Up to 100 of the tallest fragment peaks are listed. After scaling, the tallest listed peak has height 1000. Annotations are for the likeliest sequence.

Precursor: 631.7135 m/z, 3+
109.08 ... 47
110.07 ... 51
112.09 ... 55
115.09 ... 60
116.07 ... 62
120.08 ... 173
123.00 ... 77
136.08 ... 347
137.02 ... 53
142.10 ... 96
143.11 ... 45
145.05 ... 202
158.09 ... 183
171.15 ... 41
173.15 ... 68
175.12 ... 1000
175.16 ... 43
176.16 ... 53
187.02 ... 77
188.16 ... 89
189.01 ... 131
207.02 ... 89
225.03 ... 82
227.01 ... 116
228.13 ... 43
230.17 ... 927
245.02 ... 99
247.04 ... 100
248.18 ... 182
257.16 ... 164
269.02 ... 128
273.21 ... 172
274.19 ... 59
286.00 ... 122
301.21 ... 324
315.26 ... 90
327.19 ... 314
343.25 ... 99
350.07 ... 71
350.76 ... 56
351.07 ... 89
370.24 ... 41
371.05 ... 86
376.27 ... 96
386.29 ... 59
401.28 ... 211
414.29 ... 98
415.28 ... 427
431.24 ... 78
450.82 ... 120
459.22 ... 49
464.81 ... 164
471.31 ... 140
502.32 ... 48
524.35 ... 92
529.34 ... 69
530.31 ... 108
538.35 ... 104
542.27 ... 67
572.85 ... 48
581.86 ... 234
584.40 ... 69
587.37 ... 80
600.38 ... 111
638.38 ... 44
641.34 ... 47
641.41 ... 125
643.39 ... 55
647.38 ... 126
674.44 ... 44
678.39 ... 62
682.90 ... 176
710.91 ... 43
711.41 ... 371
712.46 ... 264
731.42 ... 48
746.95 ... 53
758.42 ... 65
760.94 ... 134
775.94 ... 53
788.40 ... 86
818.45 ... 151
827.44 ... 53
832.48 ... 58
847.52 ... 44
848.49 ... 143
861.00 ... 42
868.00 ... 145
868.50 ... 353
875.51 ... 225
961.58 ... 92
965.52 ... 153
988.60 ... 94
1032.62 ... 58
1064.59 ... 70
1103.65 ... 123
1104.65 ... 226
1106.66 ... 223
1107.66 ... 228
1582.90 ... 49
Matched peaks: 175.12: y1, 230.17: intact tag, 415.28: b3++, 711.41: b9++, 581.86: b6++, 158.09: y1-NH3, 682.90: b8++, 120.08: imm. F, 257.16: y2-NH3, 464.81: b4++, 965.52: y9, 818.45: y8, 760.94: b10++, 647.38: b7++, 600.38: y6, 538.35: b5++, 343.25: b1, 315.26: a1, 1064.59: y10, 529.34: y5, 274.19: y2, 350.76: b2++, 112.09: imm. R-NH3, 775.94: y12++, 572.85: b6-H2O++, 731.42: y7, 638.38: b7-H2O++, 228.13: int. AGV
Candidates:
1) [TMT6plex]-LK[TMT6plex]EVFSMAGVVVR | firm
Theoretical neutral mass: 1892.1323 Da
Mass error: -7.2 ppm
Intensity explained: 40%
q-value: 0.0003
Protein match: Heterogeneous nuclear ribonucleoprotein M (Hnrnpm, Q9D0E1)
Order taken from the database: none

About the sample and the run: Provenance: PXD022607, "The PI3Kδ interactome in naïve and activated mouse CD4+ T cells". The sample was obtained from Mus musculus. Experimental condition: material: CD4+ T cell blasts; extract: streptavidin affinity purification; mixed: p110δ-AviTag vs control pull-down, unstimulated vs TCR-stimulated. Peptides were produced with trypsin as the protease. Measured on Q Exactive Plus (HCD).